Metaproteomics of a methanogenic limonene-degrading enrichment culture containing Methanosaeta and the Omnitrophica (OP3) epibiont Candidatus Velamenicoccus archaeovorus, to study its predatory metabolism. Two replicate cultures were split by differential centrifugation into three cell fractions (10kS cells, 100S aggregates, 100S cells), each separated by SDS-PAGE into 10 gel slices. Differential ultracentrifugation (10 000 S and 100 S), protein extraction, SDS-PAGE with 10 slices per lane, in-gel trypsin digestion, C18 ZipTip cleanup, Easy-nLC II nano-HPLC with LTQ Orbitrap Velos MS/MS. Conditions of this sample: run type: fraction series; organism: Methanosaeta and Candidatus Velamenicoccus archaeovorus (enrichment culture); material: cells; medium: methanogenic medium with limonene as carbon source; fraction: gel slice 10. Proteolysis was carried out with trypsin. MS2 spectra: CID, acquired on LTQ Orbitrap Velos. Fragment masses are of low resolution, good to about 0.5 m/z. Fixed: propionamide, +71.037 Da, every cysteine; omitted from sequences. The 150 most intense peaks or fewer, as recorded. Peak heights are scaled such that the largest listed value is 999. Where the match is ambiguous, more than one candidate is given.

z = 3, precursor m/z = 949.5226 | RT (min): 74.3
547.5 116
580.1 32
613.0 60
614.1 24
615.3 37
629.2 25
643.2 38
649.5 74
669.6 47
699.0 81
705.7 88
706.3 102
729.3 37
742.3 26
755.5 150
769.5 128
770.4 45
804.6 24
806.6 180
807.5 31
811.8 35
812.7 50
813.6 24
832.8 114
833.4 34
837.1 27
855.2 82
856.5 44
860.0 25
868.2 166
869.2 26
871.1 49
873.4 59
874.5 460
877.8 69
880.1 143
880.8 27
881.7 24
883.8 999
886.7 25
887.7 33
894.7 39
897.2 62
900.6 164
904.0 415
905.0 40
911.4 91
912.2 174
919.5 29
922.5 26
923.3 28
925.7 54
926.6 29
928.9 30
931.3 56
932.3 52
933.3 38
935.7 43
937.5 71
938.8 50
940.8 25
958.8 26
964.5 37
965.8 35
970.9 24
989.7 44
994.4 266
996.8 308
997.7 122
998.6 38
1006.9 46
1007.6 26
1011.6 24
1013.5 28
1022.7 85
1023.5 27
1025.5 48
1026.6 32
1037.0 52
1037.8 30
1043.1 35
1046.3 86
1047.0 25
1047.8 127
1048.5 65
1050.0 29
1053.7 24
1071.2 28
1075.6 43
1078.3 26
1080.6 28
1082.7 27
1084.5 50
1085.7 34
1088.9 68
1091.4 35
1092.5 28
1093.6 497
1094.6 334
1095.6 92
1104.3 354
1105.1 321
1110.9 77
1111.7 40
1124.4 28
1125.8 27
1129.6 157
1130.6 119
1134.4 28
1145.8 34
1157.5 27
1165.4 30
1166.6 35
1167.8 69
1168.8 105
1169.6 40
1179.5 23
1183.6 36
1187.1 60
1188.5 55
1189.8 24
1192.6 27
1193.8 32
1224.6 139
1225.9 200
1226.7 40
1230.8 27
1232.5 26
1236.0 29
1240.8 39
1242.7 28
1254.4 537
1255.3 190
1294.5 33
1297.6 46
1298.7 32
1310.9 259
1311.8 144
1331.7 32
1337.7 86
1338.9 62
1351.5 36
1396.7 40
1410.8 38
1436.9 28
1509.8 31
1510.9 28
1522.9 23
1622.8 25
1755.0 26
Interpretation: LLIGDDEVVASAGGLVIMPAGVPHAVFAK (very high, 99%)
Mods: none | Elemental formula: C130H212N32O37S | Calculated monoisotopic mass: 2845.5412 Da | Mass error: +1.7 ppm | Matched intensity: 33% | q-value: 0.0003 | Stretches of unproven order: D5-E7, V8-A10, S11-A12, P19-V22, P23-K29
Annotated peaks:
- y7+, 769.5
- y11+, 1093.6
- y11++, 547.5
- y12+, 1224.6
- y13+, 1337.7
- y14+, 1436.9
- y17++, 832.8
- y19++, 911.4
- y22++, 1046.3
- y25++, 1225.9
- y26++, 1254.4
- y27++, 1310.9
- y27+++, 874.5
- b10+, 1025.5
- b12+, 1183.6
- b13+, 1240.8
- b14+, 1297.6
- b15+, 1410.8
- b15++, 706.3
- b16+, 1509.8
- b16++, 755.5
- b17+, 1622.8
- y21++ or y10+, 996.8
- y7+ iso1, 770.4
- b10+ iso1, 1026.6
- y11+ iso1, 1094.6
- b14+ iso1, 1298.7
- b16+ iso1, 1510.9